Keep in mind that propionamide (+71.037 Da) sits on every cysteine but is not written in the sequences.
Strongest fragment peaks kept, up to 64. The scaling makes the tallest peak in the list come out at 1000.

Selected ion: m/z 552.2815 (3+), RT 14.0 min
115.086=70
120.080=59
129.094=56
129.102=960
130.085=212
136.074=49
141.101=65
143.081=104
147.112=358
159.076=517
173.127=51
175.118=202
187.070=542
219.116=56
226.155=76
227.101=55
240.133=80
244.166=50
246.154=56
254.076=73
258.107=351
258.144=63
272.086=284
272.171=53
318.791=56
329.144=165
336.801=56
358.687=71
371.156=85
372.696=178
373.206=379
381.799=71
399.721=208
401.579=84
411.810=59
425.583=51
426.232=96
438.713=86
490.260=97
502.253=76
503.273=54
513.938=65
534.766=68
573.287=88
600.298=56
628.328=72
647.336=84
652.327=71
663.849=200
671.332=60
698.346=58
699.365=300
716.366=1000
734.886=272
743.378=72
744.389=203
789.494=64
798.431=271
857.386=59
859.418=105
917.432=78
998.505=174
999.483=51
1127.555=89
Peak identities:
147.112: y1
373.206: y3
502.253: y4
573.287: y5
798.431: y7
399.721: y7^2
998.505: y9
1127.555: y10
628.328: y11^2
663.849: y12^2
699.365: y13^2
734.886: y14^2
490.260: y14^3
513.938: y15^3
187.070: b2
258.107: b3
329.144: b4
129.102: y1-H2O
130.085: y1-NH3
258.144: y2-H2O
426.232: y8-H2O^2
159.076: a2
115.086: AA-CO internal
143.081: AA internal
226.155: PK internal
227.101: EP internal
652.327: PKAEPE internal
Candidates, best first:
- DAAAAKEEAPKAEPEK: 99%
Calculated mass: 1653.8210 Da
Precursor error: +1.0 ppm
Share of listed intensity explained: 60%
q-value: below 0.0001
Source protein: Brain acid soluble protein 1 (BASP1, P80723)
Protein's organism: Homo sapiens
Observed mass: 1653.823 Da

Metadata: Derived from Homo sapiens. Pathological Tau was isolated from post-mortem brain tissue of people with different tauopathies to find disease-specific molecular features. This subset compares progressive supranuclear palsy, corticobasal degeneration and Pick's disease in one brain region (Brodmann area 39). Experimental condition: material: brain tissue, Brodmann area 39; extract: sarkosyl-insoluble fraction; clinical group: corticobasal degeneration. The protease here was trypsin. Fragment spectra were generated by HCD and measured on Q Exactive HF.